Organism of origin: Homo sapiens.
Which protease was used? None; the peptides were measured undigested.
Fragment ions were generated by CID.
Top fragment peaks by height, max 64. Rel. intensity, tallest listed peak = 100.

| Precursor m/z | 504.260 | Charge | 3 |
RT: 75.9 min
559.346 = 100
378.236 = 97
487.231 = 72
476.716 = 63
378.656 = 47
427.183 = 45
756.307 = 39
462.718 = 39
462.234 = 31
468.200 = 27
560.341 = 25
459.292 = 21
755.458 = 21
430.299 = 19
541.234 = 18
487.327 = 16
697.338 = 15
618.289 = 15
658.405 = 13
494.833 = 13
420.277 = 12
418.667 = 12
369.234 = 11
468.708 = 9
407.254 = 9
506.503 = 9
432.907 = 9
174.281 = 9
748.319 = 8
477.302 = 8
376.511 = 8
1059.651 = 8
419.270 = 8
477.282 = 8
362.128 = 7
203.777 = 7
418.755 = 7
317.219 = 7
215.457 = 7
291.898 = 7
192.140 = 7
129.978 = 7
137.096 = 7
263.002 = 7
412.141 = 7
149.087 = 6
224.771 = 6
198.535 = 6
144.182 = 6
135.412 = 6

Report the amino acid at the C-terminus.
Residue: valine (V).

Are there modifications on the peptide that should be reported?
No, there is none to report.

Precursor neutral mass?
By the relation M = (m/z − 1.00728) × 3, M is 1509.758 Da.

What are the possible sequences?
NFHQNDPVEIKAV
Conf.: 0.99

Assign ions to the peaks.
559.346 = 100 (y(5)+)
378.236 = 97 (y(7)++)
487.231 = 72 (unassigned)
476.716 = 63 (b(8)++)
378.656 = 47 (b(6)++)
427.183 = 45 (b(7)++)
756.307 = 39 (b(6)+)
462.718 = 39 (unassigned)
462.234 = 31 (unassigned)
468.200 = 27 (b(8)-NH3++)
560.341 = 25 (unassigned)
459.292 = 21 (unassigned)
755.458 = 21 (y(7)+)
430.299 = 19 (y(4)+)
541.234 = 18 (b(9)++)
487.327 = 16 (unassigned)
697.338 = 15 (b(12)++)
618.289 = 15 (unassigned)
658.405 = 13 (y(6)+)
494.833 = 13 (unassigned)
420.277 = 12 (unassigned)
418.667 = 12 (b(7)-NH3++)
369.234 = 11 (y(7)-H2O++)
468.708 = 9 (unassigned)
407.254 = 9 (unassigned)
506.503 = 9 (unassigned)
432.907 = 9 (unassigned)
174.281 = 9 (unassigned)
748.319 = 8 (unassigned)
477.302 = 8 (unassigned)
376.511 = 8 (unassigned)
1059.651 = 8 (unassigned)
419.270 = 8 (unassigned)
477.282 = 8 (unassigned)
362.128 = 7 (unassigned)
203.777 = 7 (unassigned)
418.755 = 7 (unassigned)
317.219 = 7 (y(3)+)
215.457 = 7 (unassigned)
291.898 = 7 (unassigned)
192.140 = 7 (unassigned)
129.978 = 7 (unassigned)
137.096 = 7 (unassigned)
263.002 = 7 (unassigned)
412.141 = 7 (unassigned)
149.087 = 6 (unassigned)
224.771 = 6 (unassigned)
198.535 = 6 (unassigned)
144.182 = 6 (unassigned)
135.412 = 6 (unassigned)

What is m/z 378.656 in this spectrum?
Assignment for m/z 378.656: b(6)++, i.e. the first 6 residues (NFHQND), charge 2+.

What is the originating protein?
Transmembrane 9 superfamily member 4 (TM9SF4, Q92544), residues 33 to 45.

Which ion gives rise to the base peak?
Peak at m/z 559.346, assigned y(5)+: the last 5 residues (EIKAV), charge 1+.

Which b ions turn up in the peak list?
b6, b7, b8, b9 and b12.